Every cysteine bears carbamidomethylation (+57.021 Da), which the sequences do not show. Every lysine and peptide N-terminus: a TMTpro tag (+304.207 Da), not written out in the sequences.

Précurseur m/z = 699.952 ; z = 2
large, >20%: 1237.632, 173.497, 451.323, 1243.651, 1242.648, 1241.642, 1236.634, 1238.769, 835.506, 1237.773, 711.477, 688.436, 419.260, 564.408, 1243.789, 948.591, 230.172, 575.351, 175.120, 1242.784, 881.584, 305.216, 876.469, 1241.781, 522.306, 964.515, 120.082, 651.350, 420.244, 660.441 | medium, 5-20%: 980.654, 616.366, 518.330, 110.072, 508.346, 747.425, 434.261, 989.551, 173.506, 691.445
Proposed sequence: NVGIFLK
P(correct): 99%
Other possibilities: n/a
Formula: C54[13C]14H113N11[15N]4O15 | Intensity explained: 36% | Bonds covered: 6 of 6 | Measured neutral mass: 1397.889 Da | Residues the ladder does not order: none
Peaks accounted for: 451.323 y1, 835.506 b5, 711.477 y3, 688.436 b4, 419.260 b1, 564.408 y2, 948.591 b6, 575.351 b3, 881.584 y5, 305.216 cleaved tag, 120.082 imm F, 660.441 a4, 980.654 y6, 518.330 b2, 691.445 parent-NH3²⁺
Likely also present: EIAEELFSR (2+), giving 175.120 y1, 522.306 y4, 651.350 y5, 747.425 b4, 876.469 b5, 964.515 y8, 989.551 b6

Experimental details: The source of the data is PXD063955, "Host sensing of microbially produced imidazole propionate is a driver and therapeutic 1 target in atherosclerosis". The sample was taken from Mus musculus. Protease: trypsin. Mass spectrometer Orbitrap Fusion, fragmentation HCD.